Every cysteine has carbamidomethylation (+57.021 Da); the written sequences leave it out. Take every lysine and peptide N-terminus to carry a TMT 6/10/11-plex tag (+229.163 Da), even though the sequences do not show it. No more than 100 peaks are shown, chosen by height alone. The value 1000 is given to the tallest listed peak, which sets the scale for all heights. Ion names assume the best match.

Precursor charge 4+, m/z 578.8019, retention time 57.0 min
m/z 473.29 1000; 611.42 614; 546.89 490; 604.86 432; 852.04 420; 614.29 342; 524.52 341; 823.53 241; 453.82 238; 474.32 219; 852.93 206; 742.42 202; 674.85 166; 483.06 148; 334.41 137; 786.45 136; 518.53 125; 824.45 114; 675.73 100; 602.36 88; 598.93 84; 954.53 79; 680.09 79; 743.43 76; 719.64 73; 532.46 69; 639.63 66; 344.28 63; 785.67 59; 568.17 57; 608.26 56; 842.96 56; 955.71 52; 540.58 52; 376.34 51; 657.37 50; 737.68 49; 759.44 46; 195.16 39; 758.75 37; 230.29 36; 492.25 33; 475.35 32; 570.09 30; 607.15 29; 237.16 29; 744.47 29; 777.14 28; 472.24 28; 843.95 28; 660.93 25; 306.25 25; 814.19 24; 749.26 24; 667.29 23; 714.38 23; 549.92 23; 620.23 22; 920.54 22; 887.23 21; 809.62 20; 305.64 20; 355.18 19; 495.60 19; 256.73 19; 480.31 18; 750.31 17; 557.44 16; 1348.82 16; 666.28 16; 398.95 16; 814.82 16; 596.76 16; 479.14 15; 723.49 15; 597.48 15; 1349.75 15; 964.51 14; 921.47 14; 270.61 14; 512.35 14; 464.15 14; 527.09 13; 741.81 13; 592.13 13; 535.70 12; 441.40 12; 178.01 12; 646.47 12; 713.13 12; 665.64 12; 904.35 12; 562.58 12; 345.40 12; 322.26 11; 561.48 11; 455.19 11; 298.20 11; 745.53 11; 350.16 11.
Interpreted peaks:
ion	m/z
y2	473.29
b4 or y10++	611.42
y9++	546.89
b16+++	614.29
y13+++	524.52
b14++	823.53
y11+++	453.82
y2 iso1	474.32
b5	742.42
b11++	674.85
y7++	483.06
y4++	334.41
y8++ or y13-H2O+++	518.53
b7	954.53
y11++	680.09
b5 iso1	743.43
b10++	639.63
b1	344.28
b7 iso1	955.71
y1	376.34
y12++	737.68
y2++	237.16
y4	667.29
b16++	920.54
y15++	887.23
Sequence: NPVAMPDHEGAPAEGHPK
Certainty: very strong
Also possible: nothing close
Precursor error: -0.0 ppm
Intensity explained: 60%
Backbone bonds with an ion: 11 of 17
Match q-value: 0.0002
Protein: DOCK family protein (PAPYR_8545, A0ABQ8UEL1)
Protein positions: 27-44
Order not shown by the fragments: P2-V3, A4-M5, H8-E9, P12-E14, G15-H16

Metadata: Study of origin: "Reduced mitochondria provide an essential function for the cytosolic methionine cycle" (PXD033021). The material is from Paratrimastix pyriformis. Recorded for this sample: material: cells; tmt channels: differential centrifugation subcellular fractions (LOPIT). Protease: trypsin. Acquisition: CID on Orbitrap Fusion. Expect fragment mass errors of up to 0.5 m/z.